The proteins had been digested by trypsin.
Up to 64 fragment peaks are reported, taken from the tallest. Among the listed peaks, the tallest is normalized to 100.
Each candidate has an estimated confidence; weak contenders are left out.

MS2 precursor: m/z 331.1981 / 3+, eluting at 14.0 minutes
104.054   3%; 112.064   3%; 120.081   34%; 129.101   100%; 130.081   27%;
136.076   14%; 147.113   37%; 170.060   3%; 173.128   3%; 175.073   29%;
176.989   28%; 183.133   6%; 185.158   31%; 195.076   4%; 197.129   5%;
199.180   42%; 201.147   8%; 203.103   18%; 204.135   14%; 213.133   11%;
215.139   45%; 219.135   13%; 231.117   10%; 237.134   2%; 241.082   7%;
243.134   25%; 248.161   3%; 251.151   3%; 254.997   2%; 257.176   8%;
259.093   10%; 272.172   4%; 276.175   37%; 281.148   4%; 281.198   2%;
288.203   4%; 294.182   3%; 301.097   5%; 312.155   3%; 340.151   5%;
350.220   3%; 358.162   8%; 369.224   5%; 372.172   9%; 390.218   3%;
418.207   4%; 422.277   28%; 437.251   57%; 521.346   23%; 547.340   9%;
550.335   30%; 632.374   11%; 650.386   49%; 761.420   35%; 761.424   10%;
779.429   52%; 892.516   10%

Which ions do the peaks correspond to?
147.113 = y1 +K | 422.277 = y3 +FK | 521.346 = y4 +V | 650.386 = y5 +E | 779.429 = y6 +E | 390.218 = y6^2 | 892.516 = y7 +L | 129.101 = y1-H2O | 632.374 = y5-H2O | 761.420 = y6-H2O | 340.151 = int(EEV-H2O) | 358.162 = int(EEV) | 120.081 = Imm-F

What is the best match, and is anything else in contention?
1) VLEEVFKK | 99%

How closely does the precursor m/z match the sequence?
The error is -2.5 ppm, given a calculated m/z of 331.1989.